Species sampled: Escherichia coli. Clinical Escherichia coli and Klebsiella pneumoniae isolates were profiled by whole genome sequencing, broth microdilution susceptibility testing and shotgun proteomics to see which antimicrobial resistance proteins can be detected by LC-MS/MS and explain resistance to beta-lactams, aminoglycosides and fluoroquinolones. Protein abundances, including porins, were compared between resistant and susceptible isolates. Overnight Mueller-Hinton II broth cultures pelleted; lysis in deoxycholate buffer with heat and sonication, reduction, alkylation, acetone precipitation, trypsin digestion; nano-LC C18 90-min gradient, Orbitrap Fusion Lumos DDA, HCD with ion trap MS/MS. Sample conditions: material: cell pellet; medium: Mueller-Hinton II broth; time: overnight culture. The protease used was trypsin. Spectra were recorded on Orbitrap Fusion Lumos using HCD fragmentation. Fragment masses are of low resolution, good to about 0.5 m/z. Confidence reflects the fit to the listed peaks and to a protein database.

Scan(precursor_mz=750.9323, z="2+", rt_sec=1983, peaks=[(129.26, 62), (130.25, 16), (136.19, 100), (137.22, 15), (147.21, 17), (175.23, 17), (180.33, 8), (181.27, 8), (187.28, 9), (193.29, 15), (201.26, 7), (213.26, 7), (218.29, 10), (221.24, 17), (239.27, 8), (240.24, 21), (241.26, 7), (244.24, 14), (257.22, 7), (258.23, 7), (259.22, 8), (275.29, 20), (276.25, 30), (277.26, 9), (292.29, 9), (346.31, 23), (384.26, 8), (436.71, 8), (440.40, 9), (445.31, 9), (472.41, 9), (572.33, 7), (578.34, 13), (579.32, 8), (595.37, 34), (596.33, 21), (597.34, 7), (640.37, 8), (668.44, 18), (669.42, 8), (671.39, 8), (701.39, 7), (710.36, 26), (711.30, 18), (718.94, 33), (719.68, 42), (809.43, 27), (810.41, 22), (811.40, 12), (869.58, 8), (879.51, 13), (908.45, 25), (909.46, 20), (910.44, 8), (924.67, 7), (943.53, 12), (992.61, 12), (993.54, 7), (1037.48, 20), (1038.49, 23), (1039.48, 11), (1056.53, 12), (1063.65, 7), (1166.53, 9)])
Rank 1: RVLALDM(+15.99)GALVAGAK 0.99
Mods: oxidation on M7 | Molecular formula: C65H117N19O19S | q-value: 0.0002 | From protein: Chaperone protein ClpB (clpB, P63285) | Protein positions: 236-250 | Species: Escherichia coli
Peak annotations: 129.26 a1, 147.21 y1, 201.26 y2-NH3, 218.29 y2, 239.27 b2-NH3, 257.22 y3-H2O, 258.23 y3-NH3, 275.29 y3, 346.31 y4, 440.40 b4, 445.31 y5, 640.37 a6, 668.44 b6, 943.53 b9, 1056.53 b10